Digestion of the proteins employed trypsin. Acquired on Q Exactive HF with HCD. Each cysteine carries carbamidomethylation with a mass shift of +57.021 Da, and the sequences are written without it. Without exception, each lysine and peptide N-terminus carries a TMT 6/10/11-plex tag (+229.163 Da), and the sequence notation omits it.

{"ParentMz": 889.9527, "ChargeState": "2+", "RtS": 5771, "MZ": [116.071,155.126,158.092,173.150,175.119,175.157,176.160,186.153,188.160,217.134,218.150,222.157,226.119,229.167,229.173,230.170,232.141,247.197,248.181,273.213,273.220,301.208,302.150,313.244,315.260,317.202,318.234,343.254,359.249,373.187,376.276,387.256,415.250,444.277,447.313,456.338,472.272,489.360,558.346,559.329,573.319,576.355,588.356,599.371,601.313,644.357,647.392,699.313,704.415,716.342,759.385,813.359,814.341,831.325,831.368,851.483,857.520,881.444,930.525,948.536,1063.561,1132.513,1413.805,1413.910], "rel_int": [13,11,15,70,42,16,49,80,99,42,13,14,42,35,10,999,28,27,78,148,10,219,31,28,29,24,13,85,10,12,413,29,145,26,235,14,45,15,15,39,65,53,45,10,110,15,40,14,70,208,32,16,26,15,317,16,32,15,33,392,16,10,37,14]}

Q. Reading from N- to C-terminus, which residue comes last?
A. Lysine (K).

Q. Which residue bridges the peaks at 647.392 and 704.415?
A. The gap equals 57.023 and corresponds to glycine (G), which has a residue mass of 57.021.

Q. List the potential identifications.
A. ANGEDDPFGAEAK (0.99)

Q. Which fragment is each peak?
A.
376.276 → y1
447.313 → y2
576.355 → y3
647.392 → y4
704.415 → y5
851.483 → y6
948.536 → y7
1063.561 → y8
301.208 → b1
415.250 → b2
472.272 → b3
601.313 → b4
716.342 → b5
831.368 → b6
1132.513 → b9
359.249 → y1-NH3
558.346 → y3-H2O
559.329 → y3-NH3
930.525 → y7-H2O
699.313 → b5-NH3
813.359 → b6-H2O
814.341 → b6-NH3
273.213 → a1
387.256 → a2
444.277 → a3
573.319 → a4
881.444 → p-NH3^2+
302.150 → PFG internal
373.187 → PFGA internal
230.170 → cleaved tag

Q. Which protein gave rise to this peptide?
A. Uncharacterized protein (EHUX00137_LOCUS45233, A0A6T0GN10), residues 905 to 917 (not unique: other genes encoding it, 1).

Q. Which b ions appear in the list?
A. b1, b2, b3, b4, b5, b6 and b9.